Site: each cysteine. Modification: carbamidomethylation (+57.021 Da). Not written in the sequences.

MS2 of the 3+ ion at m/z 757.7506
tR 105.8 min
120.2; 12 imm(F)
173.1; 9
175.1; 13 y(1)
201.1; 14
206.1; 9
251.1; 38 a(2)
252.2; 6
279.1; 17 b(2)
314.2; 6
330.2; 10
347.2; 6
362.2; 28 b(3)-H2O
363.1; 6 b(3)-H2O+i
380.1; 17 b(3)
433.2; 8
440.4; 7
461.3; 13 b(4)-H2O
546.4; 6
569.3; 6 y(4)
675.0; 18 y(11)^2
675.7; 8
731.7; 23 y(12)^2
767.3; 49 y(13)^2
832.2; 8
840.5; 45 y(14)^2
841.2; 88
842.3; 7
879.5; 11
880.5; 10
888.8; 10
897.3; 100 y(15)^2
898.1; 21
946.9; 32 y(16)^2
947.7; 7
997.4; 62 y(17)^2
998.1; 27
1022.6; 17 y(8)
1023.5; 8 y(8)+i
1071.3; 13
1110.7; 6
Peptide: MFTVLFALGRLPGWIAHWR
P(correct): 99%
Other candidates: none found
PTMs: none; Formula: C111H163N29O21S; Monoisotopic mass: 2270.2299 Da; Matched intensity: 63%; Bonds covered: 10 of 18; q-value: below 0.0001; Protein: Citrate synthase (gltA, A0R417); Protein's organism: Mycolicibacterium smegmatis; Observed mass: 2270.230 Da; Order not fixed by the main ion series: M1-F2, G9-L11, P12-I15, A16-W18

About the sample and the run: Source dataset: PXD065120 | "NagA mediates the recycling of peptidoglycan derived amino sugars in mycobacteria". The sample comes from Mycolicibacterium smegmatis. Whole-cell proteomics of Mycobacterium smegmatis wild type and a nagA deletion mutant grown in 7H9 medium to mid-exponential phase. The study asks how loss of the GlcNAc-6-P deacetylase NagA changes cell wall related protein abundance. Protease used: trypsin. Acquired on Orbitrap Fusion. Fragment masses are of low resolution, good to about 0.5 m/z.